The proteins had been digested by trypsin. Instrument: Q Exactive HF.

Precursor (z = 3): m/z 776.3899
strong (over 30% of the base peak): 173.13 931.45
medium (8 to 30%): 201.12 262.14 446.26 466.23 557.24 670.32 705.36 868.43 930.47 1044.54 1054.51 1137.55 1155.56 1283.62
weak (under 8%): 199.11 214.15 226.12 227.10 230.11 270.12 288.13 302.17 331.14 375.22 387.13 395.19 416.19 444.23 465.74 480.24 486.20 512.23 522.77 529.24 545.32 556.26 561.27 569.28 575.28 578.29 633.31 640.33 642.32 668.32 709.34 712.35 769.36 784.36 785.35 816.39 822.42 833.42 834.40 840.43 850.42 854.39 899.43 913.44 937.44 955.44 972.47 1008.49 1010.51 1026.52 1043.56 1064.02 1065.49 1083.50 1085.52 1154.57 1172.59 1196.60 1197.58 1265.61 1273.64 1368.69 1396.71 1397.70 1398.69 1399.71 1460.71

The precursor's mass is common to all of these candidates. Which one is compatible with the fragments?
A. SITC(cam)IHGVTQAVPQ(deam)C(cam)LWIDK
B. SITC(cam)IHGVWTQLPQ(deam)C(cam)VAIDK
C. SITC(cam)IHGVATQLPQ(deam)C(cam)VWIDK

B - SITC(cam)IHGVWTQLPQ(deam)C(cam)VAIDK. b and y ion matches: 10 for A, 24 for B and 10 for C.

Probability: 0.98
Assignments:
| m/z | ion |
|---|---|
| 173.13 | a(2)+ |
| 199.11 | internal-PQ(deam)-CO |
| 201.12 | b(2)+ |
| 227.10 | internal-PQ(deam) |
| 230.11 | internal-TQ |
| 262.14 | y(2)+ |
| 270.12 | internal-WT-H2O |
| 288.13 | internal-WT |
| 302.17 | b(3)+ |
| 331.14 | internal-C(cam)VA |
| 375.22 | y(3)+ |
| 387.13 | internal-PQ(deam)C(cam) |
| 416.19 | internal-WTQ |
| 444.23 | internal-C(cam)VAI |
| 446.26 | y(4)+ |
| 466.23 | y(8)++ |
| 480.24 | internal-HGVW |
| 486.20 | internal-PQ(deam)C(cam)V |
| 512.23 | internal-TC(cam)IH |
| 522.77 | y(9)++ |
| 545.32 | y(5)+ |
| 557.24 | internal-PQ(deam)C(cam)VA |
| 569.28 | b(10)-H2O++ |
| 575.28 | b(5)+ |
| 578.29 | b(10)++ |
| 633.31 | b(11)-H2O++ |
| 670.32 | internal-PQ(deam)C(cam)VAI |
| 705.36 | y(6)+ |
| 712.35 | b(6)+ |
| 769.36 | b(7)+ |
| 816.39 | y(7)-H2O+ |
| 834.40 | y(7)+ |
| 840.43 | a(8)+ |
| 850.42 | b(8)-H2O+ |
| 868.43 | b(8)+ |
| 913.44 | y(8)-H2O+ |
| 931.45 | y(8)+ |
| 1026.52 | y(9)-H2O+ |
| 1044.54 | y(9)+ |
| 1054.51 | b(9)+ |
| 1064.02 | y(18)++ |
| 1137.55 | b(10)-H2O+ |
| 1155.56 | b(10)+ |
| 1172.59 | y(10)+ |
| 1265.61 | b(11)-H2O+ |
| 1273.64 | y(11)+ |
| 1283.62 | b(11)+ |
| 1396.71 | b(12)+ |
| 1397.70 | b(12)+ iso1 |